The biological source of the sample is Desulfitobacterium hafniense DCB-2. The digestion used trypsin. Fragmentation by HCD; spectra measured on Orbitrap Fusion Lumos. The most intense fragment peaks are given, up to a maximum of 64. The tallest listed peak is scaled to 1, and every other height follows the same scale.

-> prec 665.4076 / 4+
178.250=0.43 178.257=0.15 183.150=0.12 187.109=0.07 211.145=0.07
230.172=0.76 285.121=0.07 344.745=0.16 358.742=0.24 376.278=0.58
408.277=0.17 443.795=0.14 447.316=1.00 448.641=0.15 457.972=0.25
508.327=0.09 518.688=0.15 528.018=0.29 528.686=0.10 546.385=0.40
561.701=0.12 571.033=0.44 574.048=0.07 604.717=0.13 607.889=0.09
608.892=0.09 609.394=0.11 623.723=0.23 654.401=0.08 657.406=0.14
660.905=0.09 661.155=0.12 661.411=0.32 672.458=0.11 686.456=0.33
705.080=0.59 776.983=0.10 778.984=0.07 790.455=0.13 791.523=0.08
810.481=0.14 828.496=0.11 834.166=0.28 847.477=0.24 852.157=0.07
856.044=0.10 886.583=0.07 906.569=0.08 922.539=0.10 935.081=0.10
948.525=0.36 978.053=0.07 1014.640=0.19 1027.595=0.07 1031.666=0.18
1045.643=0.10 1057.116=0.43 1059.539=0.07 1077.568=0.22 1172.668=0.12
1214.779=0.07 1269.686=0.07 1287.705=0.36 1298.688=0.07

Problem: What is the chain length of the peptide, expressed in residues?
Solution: 16 residues.

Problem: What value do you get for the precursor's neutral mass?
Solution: 2657.601 Da, the result of (m/z minus 1.00728) times 4.

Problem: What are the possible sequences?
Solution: [TMT6plex]-K[TMT6plex]EVAQK[TMT6plex]PIETGEDVAK[TMT6plex]
Probability: 99%

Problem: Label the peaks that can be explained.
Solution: 447.316 (y2+) | 230.172 (intact tag) | 705.080 (b13+++) | 376.278 (y1+) | 571.033 (b9+++) | 1057.116 (b13++) | 546.385 (y3+) | 1287.705 (y10+) | 948.525 (y7+) | 686.456 (b6++) | 661.411 (y4+) | 528.018 (b8+++) | 457.972 (b6+++) | 847.477 (y6+) | 358.742 (b2++) | 623.723 (b11+++) | 1077.568 (y8+) | 1014.640 (b5+) | 408.277 (b3++) | 443.795 (b4++) | 604.717 (b10+++) | 790.455 (y5+) | 661.155 (precursor-NH3++++) | 183.150 (int. PI-CO) | 935.081 (b11++) | 922.539 (y13++) | 856.044 (b9++) | 660.905 (precursor-H2O++++) | 791.523 (b8++) | 906.569 (b10++) | 211.145 (int. PI) | 886.583 (b4+) | 1027.595 (y15-H2O++) | 1269.686 (y10-H2O+)

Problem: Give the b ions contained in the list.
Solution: b2, b3, b4, b5, b6, b8, b9, b10, b11 and b13.

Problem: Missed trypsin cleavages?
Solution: 1 in total, after K1.

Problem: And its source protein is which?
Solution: Uncharacterized protein (Dhaf_1039, B8FZM5), residues 35 to 50.

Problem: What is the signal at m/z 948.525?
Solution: m/z 948.525, ion y7+, the last 7 residues (TGEDVAK), charge 1+.